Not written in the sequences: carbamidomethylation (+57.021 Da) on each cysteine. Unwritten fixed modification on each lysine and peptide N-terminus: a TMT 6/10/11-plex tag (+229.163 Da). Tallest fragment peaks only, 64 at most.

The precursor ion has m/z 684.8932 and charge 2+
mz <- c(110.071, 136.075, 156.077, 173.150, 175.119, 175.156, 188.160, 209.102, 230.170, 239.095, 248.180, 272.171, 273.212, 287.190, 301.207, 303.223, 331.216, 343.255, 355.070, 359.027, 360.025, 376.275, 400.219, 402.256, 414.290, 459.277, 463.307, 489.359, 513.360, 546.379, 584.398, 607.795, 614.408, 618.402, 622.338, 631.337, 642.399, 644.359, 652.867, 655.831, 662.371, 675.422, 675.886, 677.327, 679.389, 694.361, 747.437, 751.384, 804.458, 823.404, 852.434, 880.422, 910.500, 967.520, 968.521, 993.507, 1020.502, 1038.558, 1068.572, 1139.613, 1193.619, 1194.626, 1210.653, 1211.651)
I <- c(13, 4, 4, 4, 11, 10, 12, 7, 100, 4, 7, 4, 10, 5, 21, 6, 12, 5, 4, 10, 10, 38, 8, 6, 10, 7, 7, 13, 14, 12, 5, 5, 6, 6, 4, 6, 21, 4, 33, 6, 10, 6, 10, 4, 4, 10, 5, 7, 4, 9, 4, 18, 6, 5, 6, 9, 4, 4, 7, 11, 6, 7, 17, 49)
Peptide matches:
* ATYEEGLK 99%
Molecular formula: C56[13C]8H103N11[15N]2O19
Intensity explained: 41%
Protein match: Stress-induced-phosphoprotein 1 (STIP1, A0A8V0X7X7)
Organism: Gallus gallus
Order not fixed by the main ion series: none
Matched peaks: 230.170 is intact tag; 376.275 is y(1); 301.207 is b(1); 880.422 is b(6); 489.359 is y(2); 546.379 is y(3); 675.886 is precursor-H2O(2+); 273.212 is a(1); 694.361 is b(4); 823.404 is b(5); 993.507 is b(7); 1068.572 is y(7); 675.422 is y(4); 402.256 is b(2); 967.520 is y(6); 804.458 is y(5); 136.075 is immonium Y

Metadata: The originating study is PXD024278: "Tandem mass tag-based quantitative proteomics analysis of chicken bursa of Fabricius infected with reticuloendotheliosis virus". The sample material stems from Gallus gallus. Sample details: strain: specific-pathogen-free chicken; material: bursa of Fabricius; fraction: 5. Digested with trypsin. Note that the data were acquired on Q Exactive Plus with HCD fragmentation.